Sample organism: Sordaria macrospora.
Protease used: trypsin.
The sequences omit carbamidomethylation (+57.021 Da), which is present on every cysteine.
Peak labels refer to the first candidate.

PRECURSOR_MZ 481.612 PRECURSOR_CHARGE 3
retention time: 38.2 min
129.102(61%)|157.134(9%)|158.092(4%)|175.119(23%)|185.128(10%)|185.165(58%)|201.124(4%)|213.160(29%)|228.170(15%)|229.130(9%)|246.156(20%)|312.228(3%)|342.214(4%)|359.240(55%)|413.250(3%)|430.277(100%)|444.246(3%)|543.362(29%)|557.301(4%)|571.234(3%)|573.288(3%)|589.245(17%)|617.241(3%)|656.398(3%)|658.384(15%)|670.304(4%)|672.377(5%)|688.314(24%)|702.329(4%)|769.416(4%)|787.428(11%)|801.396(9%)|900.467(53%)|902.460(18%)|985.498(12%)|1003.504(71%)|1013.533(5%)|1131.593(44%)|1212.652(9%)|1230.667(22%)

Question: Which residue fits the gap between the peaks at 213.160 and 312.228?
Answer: The residue matching the gap of 99.068 is valine (V), residue mass 99.068.

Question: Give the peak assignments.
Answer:
- 430.277: y(4)
- 1003.504: y(9)
- 185.165: a(2)
- 359.240: y(3)
- 900.467: b(8)
- 1131.593: y(10)
- 213.160: b(2)
- 543.362: y(5)
- 175.119: y(1)
- 1230.667: y(11)
- 246.156: y(2)
- 902.460: y(8)
- 658.384: y(6)
- 228.170: internal-VK
- 985.498: y(9)-H2O
- 787.428: y(7)
- 185.128: internal-LA
- 229.130: y(2)-NH3
- 157.134: internal-LA-CO
- 1212.652: y(11)-H2O
- 672.377: y(12)^2
- 557.301: y(10)-H2O^2
- 158.092: y(1)-NH3
- 769.416: y(7)-H2O
- 342.214: y(3)-NH3
- 656.398: b(6)
- 413.250: y(4)-NH3
- 444.246: internal-VKTD
- 312.228: b(3)

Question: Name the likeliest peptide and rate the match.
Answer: VLVKTDEDLALAR (very high)

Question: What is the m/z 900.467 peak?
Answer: At m/z 900.467 the ion is b(8), which denotes the first 8 residues (VLVKTDED), charge 1+.